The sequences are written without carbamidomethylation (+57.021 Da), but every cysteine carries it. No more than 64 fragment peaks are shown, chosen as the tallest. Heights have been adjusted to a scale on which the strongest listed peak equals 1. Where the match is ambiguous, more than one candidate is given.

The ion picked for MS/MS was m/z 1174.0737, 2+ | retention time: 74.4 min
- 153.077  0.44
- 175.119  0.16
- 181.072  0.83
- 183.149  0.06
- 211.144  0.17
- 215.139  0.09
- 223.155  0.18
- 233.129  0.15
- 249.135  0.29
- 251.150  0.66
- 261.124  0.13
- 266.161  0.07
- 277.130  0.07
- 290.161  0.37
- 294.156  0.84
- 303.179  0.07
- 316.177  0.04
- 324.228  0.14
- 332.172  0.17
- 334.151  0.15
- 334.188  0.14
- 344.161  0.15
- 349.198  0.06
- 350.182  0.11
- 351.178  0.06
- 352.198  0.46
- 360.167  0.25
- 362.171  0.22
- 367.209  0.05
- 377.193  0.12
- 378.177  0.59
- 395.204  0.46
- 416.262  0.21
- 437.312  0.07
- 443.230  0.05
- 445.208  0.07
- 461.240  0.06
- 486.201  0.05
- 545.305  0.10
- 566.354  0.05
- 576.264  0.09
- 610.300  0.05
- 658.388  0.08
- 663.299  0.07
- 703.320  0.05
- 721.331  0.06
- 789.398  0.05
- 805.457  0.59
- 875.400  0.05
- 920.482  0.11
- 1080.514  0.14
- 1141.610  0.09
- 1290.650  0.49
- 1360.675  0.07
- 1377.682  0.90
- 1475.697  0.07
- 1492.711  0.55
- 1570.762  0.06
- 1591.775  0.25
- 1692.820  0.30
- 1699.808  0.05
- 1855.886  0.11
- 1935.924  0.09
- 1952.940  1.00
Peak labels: 153.077 a1; 175.119 y1; 181.072 b1; 183.149 internal PI-CO; 211.144 internal PI; 215.139 internal LT; 233.129 internal PY-CO; 261.124 internal PY; 266.161 a2; 294.156 b2; 303.179 y2; 344.161 internal TPY-H2O; 362.171 internal TPY; 367.209 a3; 377.193 b3-H2O; 395.204 b3; 416.262 y3; 461.240 internal PYTV; 486.201 internal PICD; 545.305 y4; 576.264 internal PYTVD; 658.388 y5; 663.299 internal PYTVDS; 805.457 y6; 920.482 y7; 1080.514 y8; 1290.650 y10; 1377.682 y11; 1492.711 y12; 1591.775 y13; 1692.820 y14; 1855.886 y15; 1935.924 y16-NH3; 1952.940 y16
Peptide call: [Carbamyl]-HLTPYTVDSPICDFLELQR
P(correct): 0.99
Alternatives: none found
PTMs: carbamylation on the N-terminus
Monoisotopic mass: 2346.1314 Da
Mass error: +0.6 ppm
Protein match: Cell cycle and apoptosis regulator protein 2 (CCAR2, Q8N163)
Protein positions: 227-245
Organism: Homo sapiens
Order not shown by the fragments: P10-I11

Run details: This sample is of Homo sapiens origin. Recorded for this sample: clinical group: histologically normal; time: adult; material: CD4+ T cells; extract: basic reversed-phase peptide fractionation; method: basic reversed-phase fractionation, LTQ Orbitrap Elite; fraction: 18. How were the ions fragmented? By HCD.